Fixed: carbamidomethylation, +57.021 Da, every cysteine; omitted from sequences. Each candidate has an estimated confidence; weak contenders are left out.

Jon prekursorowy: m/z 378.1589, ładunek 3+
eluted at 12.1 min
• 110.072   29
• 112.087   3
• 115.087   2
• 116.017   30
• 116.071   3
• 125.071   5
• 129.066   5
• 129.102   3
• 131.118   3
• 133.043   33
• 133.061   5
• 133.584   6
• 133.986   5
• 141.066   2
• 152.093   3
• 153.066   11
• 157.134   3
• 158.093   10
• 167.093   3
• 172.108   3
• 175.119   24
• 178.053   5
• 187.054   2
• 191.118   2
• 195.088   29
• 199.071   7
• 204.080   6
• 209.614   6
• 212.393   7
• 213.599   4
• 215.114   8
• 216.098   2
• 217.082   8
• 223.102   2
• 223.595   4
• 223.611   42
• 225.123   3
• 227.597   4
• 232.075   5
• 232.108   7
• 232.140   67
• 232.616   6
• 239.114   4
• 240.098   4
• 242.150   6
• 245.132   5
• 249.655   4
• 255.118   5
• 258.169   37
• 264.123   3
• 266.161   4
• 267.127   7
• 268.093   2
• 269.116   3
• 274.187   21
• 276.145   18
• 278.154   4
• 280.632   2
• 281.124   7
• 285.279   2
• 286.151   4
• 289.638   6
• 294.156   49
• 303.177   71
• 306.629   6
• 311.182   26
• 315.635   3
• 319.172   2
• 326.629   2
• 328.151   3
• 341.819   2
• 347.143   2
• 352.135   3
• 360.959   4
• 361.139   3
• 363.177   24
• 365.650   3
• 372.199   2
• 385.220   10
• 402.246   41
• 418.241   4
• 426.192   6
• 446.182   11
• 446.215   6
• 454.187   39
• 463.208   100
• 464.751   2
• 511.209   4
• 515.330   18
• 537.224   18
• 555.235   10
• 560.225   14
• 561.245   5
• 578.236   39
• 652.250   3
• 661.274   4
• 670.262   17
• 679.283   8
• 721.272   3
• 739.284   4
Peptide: HGVCTDCAGR
Confidence: 99%
Elemental formula: C42H69N17O16S2
Monoisotopic mass: 1131.4550 Da
Cleavages seen: 8 of 9
Measured neutral mass: 1131.455 Da
Residues whose order the peaks leave open: H1-G2
Assignments:
110.072,imm. H
112.087,imm. R-NH3
129.066,internal-AG
133.043,imm. C(cam)
152.093,y3++
158.093,y1-NH3
167.093,a2
175.119,y1
195.088,b2
199.071,internal-TD-H2O
204.080,internal-CA-CO
215.114,y2-NH3
217.082,internal-TD
223.595,y4-NH3++
227.597,b4++
232.075,internal-CA
232.108,y4++
232.140,y2
266.161,a3
269.116,b5-H2O++
276.145,b3-H2O
286.151,y3-NH3
294.156,b3
303.177,y3
326.629,b6-H2O++
426.192,a4
446.182,y4-NH3
454.187,b4
463.208,y4
537.224,b5-H2O
555.235,b5
560.225,y5-H2O
578.236,y5
652.250,b6-H2O
661.274,y6-H2O
670.262,b6
679.283,y6

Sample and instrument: The biological material was derived from Homo sapiens. The sample: strain: U2OS; material: cells; method: Q Exactive HF; fraction: F1. Cleaved with trypsin. Fragmentation: HCD.